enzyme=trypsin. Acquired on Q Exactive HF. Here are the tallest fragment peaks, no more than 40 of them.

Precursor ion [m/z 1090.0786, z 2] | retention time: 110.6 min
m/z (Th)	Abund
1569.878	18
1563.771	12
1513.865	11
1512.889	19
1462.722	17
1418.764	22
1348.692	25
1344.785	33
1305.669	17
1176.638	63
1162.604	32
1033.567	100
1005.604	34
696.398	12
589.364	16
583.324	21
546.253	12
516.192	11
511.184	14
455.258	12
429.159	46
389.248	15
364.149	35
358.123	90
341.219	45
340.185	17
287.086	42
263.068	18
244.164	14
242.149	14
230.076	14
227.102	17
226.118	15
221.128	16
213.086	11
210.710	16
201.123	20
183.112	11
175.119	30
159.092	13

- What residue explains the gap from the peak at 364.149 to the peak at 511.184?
  Spacing 147.035 -> methionine (M) with oxidation, residue mass 147.035.

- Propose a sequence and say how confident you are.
  TFDM[Oxidation]VGPAPELPVILGANPPK [near certain, 99%]

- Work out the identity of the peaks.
  221.128	a2
226.118	GPA internal
242.149	LGA internal
244.164	y2
340.185	PEL internal
341.219	y3
364.149	b3
455.258	y4
511.184	b4
546.253	b5-64
583.324	y6
696.398	y7
1005.604	y10
1344.785	y13
1512.889	y15
1569.878	y16

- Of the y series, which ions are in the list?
  y2, y3, y4, y6, y7, y10, y13, y15 and y16.